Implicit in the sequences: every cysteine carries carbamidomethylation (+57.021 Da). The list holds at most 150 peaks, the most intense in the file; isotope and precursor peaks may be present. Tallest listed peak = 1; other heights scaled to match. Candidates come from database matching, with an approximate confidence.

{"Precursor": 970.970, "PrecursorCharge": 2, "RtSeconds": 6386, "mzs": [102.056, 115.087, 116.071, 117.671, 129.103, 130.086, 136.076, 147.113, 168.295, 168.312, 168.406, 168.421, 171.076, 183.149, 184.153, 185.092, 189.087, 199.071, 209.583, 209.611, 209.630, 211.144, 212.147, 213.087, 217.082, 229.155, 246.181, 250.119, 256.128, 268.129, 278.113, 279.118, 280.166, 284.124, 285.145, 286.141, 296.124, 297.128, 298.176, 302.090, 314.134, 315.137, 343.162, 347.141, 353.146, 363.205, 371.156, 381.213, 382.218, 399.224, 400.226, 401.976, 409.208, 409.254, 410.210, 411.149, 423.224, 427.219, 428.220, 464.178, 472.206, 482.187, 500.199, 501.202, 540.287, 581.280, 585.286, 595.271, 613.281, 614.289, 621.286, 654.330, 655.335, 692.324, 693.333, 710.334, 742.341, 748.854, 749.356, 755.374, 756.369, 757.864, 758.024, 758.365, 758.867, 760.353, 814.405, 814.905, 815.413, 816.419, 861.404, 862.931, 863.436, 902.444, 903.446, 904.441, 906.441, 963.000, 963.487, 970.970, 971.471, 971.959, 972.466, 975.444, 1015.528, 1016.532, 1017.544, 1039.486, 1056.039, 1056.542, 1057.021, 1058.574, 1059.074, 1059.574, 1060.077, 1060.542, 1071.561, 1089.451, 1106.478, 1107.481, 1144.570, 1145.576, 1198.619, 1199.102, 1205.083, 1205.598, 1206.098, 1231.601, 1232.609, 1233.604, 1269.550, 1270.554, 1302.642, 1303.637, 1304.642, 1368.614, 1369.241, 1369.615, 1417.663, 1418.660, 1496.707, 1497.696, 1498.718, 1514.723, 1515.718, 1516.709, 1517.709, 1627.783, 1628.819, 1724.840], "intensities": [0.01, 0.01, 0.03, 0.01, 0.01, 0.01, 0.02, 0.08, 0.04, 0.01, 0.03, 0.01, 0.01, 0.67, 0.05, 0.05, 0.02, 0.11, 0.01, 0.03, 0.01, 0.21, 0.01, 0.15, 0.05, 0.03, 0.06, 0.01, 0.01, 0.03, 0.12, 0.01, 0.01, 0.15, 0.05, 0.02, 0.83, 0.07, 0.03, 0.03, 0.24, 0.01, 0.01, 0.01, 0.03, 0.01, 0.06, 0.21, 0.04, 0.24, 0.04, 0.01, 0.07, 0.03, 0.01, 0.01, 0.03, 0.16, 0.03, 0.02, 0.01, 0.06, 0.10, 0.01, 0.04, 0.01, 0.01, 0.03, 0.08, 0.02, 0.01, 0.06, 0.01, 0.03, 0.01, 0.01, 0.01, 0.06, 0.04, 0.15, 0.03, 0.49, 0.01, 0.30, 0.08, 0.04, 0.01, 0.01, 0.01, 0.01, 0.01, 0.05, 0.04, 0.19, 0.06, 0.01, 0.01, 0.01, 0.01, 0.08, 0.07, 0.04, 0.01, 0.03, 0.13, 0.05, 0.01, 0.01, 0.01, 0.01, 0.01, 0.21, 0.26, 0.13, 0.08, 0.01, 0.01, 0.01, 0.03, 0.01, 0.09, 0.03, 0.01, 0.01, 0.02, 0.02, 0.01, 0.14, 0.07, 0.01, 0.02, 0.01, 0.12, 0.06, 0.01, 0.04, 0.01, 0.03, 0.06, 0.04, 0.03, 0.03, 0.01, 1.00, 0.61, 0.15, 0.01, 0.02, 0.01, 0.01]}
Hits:
1. ESPIPDASELFTNMYVK (prob. 99%)
Formula: C87H133N19O29S
Share of listed intensity explained: 79%
Cleavages seen: 15 of 16
Observed mass: 1939.925 Da
Residues whose order the peaks leave open: M14-Y15
Fragment assignments: 102.056: a1, 129.103: y1-H2O, 130.086: y1-NH3, 136.076: immonium Y, 147.113: y1, 183.149: internal PI-CO, 184.153: internal PI-CO iso1, 185.092: internal SP, 189.087: a2, 199.071: b2-H2O, 211.144: internal PI, 212.147: internal PI iso1, 213.087: internal PD, 217.082: b2, 229.155: y2-NH3, 246.181: y2, 280.166: internal SPI-H2O, 284.124: internal PDA, 286.141: a3, 296.124: b3-H2O, 297.128: b3-H2O iso1, 298.176: internal SPI, 314.134: b3, 315.137: b3 iso1, 347.141: internal TNM, 371.156: internal PDAS, 399.224: a4, 400.226: a4 iso1, 409.208: b4-H2O, 410.210: b4-H2O iso1, 423.224: internal PIPD, 427.219: b4, 428.220: b4 iso1, 500.199: internal PDASE, 501.202: internal PDASE iso1, 540.287: y4, 613.281: internal PDASEL, 614.289: internal PDASEL iso1, 621.286: b6-H2O, 654.330: y5, 655.335: y5 iso1, 692.324: b7-H2O, 693.333: b7-H2O iso1, 710.334: b7, 748.854: y13-H2O++, 749.356: y13-H2O++ iso1, 755.374: y6, 757.864: y13++, 758.365: y13++ iso1, 758.867: y13++ iso2, 814.405: y14++, 814.905: y14++ iso1, 815.413: y14++ iso2, 862.931: y15++, 863.436: y15++ iso1, 902.444: y7, 903.446: y7 iso1, 904.441: y7 iso2, 906.441: y16++, 970.970: precursor++, 971.471: precursor++ iso1, 1015.528: y8, 1016.532: y8 iso1, 1017.544: y8 iso2, 1039.486: b10, 1144.570: y9, 1145.576: y9 iso1, 1231.601: y10, 1232.609: y10 iso1, 1233.604: y10 iso2, 1302.642: y11, 1303.637: y11 iso1, 1304.642: y11 iso2, 1417.663: y12, 1418.660: y12 iso1, 1496.707: y13-H2O, 1514.723: y13, 1515.718: y13 iso1, 1516.709: y13 iso2, 1517.709: y13 iso3, 1724.840: y15

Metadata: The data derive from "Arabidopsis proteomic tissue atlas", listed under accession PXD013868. Organism(s): Arabidopsis thaliana. Conditions of this sample: strain: Columbia-0; genotype: wild type. For digestion, trypsin was used. Instrument: Q Exactive HF, HCD.